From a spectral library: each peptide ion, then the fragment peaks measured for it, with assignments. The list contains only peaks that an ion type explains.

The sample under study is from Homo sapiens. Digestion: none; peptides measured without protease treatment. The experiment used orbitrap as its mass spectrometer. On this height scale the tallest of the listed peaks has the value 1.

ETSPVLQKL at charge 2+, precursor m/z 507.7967
pk 72.0817 0.45 immonium V, pk 84.0452 0.20 immonium E-H2O, pk 84.0816 0.24 immonium K-NH3, pk 86.0970 0.87 immonium L/I, pk 102.0556 0.27 a1, pk 132.1024 0.36 y1,
pk 169.1339 0.60 int. PV-CO, pk 185.0924 0.49 int. SP, pk 197.1287 0.33 int. PV, pk 203.1031 0.27 a2, pk 213.0874 0.44 b2-H2O, pk 231.0982 0.13 b2,
pk 242.1503 0.26 int. LQ, pk 260.1975 0.75 y2, pk 300.1195 0.15 b3-H2O, pk 310.2129 0.11 int. PVL, pk 370.2453 0.29 y3-H2O, pk 371.2282 0.30 y3-NH3,
pk 388.2553 0.22 y3, pk 397.1729 0.17 b4-H2O, pk 438.2740 0.22 int. PVLQ, pk 496.2451 0.17 b5-H2O, pk 501.3413 0.64 y4, pk 566.3651 0.21 int. PVLQK,
pk 600.4086 0.27 y5, pk 697.4630 1.00 y6, pk 784.4952 0.39 y7
Confidence: firm, 99%

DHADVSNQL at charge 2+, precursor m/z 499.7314
pk 72.0818 0.45 immonium V, pk 84.0453 0.26 immonium Q-NH3, pk 86.0970 0.56 immonium L/I, pk 87.0560 0.34 immonium N, pk 101.0716 0.31 immonium Q, pk 110.0718 0.12 immonium H,
pk 132.1023 0.26 y1, pk 184.0721 0.13 int. SN-H2O, pk 202.0827 0.12 int. SN, pk 225.0983 0.07 a2, pk 242.1502 0.19 y2-H2O, pk 243.1090 0.06 int. NQ,
pk 243.1341 0.25 y2-NH3, pk 253.0933 0.50 b2, pk 260.1612 0.06 y2, pk 324.1303 0.22 b3, pk 421.1496 0.07 b4-H2O, pk 439.1573 0.78 b4,
pk 510.2321 0.22 a5, pk 520.2150 0.08 b5-H2O, pk 538.2264 1.00 b5, pk 607.2473 0.47 b6-H2O, pk 625.2601 0.33 b6, pk 721.2898 0.09 b7-H2O,
pk 739.2992 0.17 b7, pk 867.3541 0.06 b8
Confidence: firm, 99%